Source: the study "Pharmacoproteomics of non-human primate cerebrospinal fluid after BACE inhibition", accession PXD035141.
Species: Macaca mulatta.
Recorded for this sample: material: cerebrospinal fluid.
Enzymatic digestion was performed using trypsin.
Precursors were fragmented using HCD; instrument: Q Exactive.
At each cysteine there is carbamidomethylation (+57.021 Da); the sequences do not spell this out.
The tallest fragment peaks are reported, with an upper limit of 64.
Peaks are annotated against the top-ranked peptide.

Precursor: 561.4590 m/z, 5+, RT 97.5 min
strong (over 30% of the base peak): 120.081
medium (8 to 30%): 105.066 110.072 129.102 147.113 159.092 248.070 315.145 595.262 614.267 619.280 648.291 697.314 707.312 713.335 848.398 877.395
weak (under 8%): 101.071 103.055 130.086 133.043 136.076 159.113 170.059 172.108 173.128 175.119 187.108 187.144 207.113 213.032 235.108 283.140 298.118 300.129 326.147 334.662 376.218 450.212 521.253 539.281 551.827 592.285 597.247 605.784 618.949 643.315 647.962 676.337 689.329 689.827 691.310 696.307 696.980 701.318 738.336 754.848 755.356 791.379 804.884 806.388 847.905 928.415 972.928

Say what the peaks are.
y1 +K = 147.113, y3 +TQ = 376.218, y4 +Y = 539.281, y5 +H = 676.337, y11 2+ = 689.329, y12 2+ +M = 754.848, y14 2+ +SV = 847.905, y15 3+ +C = 618.949, y16 3+ +S = 647.962, y17 3+ +F = 696.980, b2 +WQ = 315.145, b5 +QGN = 614.267, y1-H2O = 129.102, y1-NH3 = 130.086, b2-NH3 = 298.118, b5-NH3 = 597.247, b6-H2O = 697.314, internal SV-CO = 159.113, internal SV = 187.108, internal FS-CO = 207.113, internal FS = 235.108, internal SC = 248.070, internal QGN = 300.129, imm(Q) = 101.071, imm(H) = 110.072, imm(F) = 120.081, imm(C(cam)) = 133.043, imm(Y) = 136.076, imm(W) = 159.092, y15 3+ M+1 = 619.280, y16 3+ M+1 = 648.291, y11 2+ M+1 = 689.827, y12 2+ M+1 = 755.356

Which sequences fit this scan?
WQQGNTFSCSVMHEALHNHYTQK
Match probability: 90%

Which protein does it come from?
Ig-like domain-containing protein (F7HL06), residues 334 to 356; the same sequence is also encoded elsewhere (other genes: 3).